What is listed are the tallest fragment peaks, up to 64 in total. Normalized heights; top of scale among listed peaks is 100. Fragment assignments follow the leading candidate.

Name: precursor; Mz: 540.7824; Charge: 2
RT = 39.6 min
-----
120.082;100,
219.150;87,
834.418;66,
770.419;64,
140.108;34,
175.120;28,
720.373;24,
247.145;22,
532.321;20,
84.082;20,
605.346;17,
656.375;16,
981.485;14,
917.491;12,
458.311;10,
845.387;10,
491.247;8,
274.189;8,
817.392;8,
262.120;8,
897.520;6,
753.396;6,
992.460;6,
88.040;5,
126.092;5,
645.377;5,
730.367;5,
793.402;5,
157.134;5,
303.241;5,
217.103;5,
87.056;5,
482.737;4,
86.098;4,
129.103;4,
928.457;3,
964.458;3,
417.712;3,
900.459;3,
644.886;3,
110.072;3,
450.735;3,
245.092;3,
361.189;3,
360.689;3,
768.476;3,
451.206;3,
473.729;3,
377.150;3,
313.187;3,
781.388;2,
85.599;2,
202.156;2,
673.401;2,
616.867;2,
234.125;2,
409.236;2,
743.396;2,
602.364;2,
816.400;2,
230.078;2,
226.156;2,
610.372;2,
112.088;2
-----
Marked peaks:
- 175.120: y1
- 274.189: y2
- 458.311: y3
- 605.346: y4
- 720.373: y5
- 360.689: y5++
- 834.418: y6
- 417.712: y6++
- 981.485: y7
- 491.247: y7++
- 247.145: b2
- 361.189: b3
- 656.375: y5-CH4SO
- 770.419: y6-CH4SO
- 816.400: y6-H2O
- 817.392: y6-NH3
- 917.491: y7-CH4SO
- 964.458: y7-NH3
- 482.737: y7-NH3++
- 219.150: a2
- 230.078: internal-ND
- 234.125: internal-FN-CO
- 262.120: internal-FN
- 377.150: internal-FND
- 87.056: N immonium
- 88.040: D immonium
- 112.088: R-NH3 immonium
- 120.082: F immonium
Proposed sequence: VFNDM[Oxidation]K[Propionyl]VR, 90%
Elemental formula: C47H77N13O14S
Theoretical neutral mass: 1079.5434 Da
Bonds covered: 7 of 7
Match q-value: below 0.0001
Observed mass: 1079.550 Da
Residues whose order the peaks leave open: none

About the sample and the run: The analysed material came from Homo sapiens. Experimental condition: strain: U2OS; material: cells (histone gel bands from total extract). The proteins were cleaved with trypsin. Acquisition details: instrument Q Exactive HF, fragmentation HCD.